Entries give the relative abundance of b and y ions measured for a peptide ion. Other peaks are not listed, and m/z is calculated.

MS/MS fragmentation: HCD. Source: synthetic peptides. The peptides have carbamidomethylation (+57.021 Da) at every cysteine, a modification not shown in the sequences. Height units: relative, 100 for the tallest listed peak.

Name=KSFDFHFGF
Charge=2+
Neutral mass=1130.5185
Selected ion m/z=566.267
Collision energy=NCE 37
| mz | abundance | annotation |
| ----- | ----- | ----- |
| 166.086 | 74 | y1 |
| 216.134 | 11 | b2 |
| 223.108 | 54 | y2 |
| 363.203 | 11 | b3 |
| 370.176 | 17 | y3 |
| 381.682 | 40 | b6^2+ |
| 478.230 | 31 | b4 |
| 483.727 | 9 | b8^2+ |
| 507.235 | 86 | y4 |
| 625.298 | 74 | b5 |
| 654.303 | 31 | y5 |
| 762.357 | 100 | b6 |
| 769.330 | 17 | y6 |
| 916.399 | 20 | y7 |
| 1003.431 | 51 | y8 |
$$$$

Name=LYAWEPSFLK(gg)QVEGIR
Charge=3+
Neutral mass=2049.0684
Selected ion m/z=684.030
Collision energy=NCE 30
| mz | abundance | annotation |
| ----- | ----- | ----- |
| 175.119 | 8 | y1 |
| 277.155 | 29 | b2 |
| 345.224 | 11 | y3 |
| 348.192 | 11 | b3 |
| 472.270 | 3 | y7^2+ |
| 474.267 | 13 | y4 |
| 528.812 | 3 | y8^2+ |
| 534.271 | 1 | b4 |
| 573.336 | 10 | y5 |
| 602.346 | 4 | y9^2+ |
| 645.862 | 2 | y10^2+ |
| 663.314 | 3 | b5 |
| 694.388 | 100 | y11^2+ |
| 701.394 | 19 | y6 |
| 758.910 | 9 | y12^2+ |
| 851.949 | 7 | y13^2+ |
| 887.468 | 14 | y14^2+ |
| 943.532 | 14 | y7 |
| 968.999 | 3 | y15^2+ |
| 1056.616 | 8 | y8 |
| 1203.684 | 3 | y9 |
| 1290.716 | 3 | y10 |
| 1387.769 | 16 | y11 |
| 1516.812 | 1 | y12 |
$$$$

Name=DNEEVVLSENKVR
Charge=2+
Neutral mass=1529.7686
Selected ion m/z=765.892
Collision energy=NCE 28
| mz | abundance | annotation |
| ----- | ----- | ----- |
| 175.119 | 8 | y1 |
| 230.077 | 22 | b2 |
| 274.187 | 5 | y2 |
| 359.120 | 22 | b3 |
| 402.282 | 3 | y3 |
| 423.246 | 2 | y7^2+ |
| 472.780 | 5 | y8^2+ |
| 488.162 | 46 | b4 |
| 516.325 | 10 | y4 |
| 522.314 | 8 | y9^2+ |
| 586.835 | 12 | y10^2+ |
| 587.231 | 32 | b5 |
| 645.368 | 13 | y5 |
| 651.357 | 16 | y11^2+ |
| 686.299 | 16 | b6 |
| 708.378 | 15 | y12^2+ |
| 732.400 | 61 | y6 |
| 799.383 | 4 | b7 |
| 845.484 | 85 | y7 |
| 886.415 | 2 | b8 |
| 944.552 | 100 | y8 |
| 1043.621 | 41 | y9 |
| 1172.663 | 19 | y10 |
| 1301.706 | 7 | y11 |
| 1356.664 | 3 | b12 |
$$$$

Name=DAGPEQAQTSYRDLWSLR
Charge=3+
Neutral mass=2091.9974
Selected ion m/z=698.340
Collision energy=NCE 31
| mz | abundance | annotation |
| ----- | ----- | ----- |
| 175.119 | 10 | y1 |
| 187.071 | 21 | b2 |
| 244.093 | 8 | b3 |
| 341.146 | 1 | b4 |
| 375.235 | 4 | y3 |
| 473.267 | 3 | y7^2+ |
| 554.799 | 4 | y8^2+ |
| 561.314 | 4 | y4 |
| 598.315 | 12 | y9^2+ |
| 648.838 | 28 | y10^2+ |
| 674.398 | 14 | y5 |
| 712.868 | 46 | y11^2+ |
| 748.386 | 100 | y12^2+ |
| 789.425 | 3 | y6 |
| 812.416 | 95 | y13^2+ |
| 876.937 | 60 | y14^2+ |
| 925.463 | 46 | y15^2+ |
| 953.974 | 56 | y16^2+ |
$$$$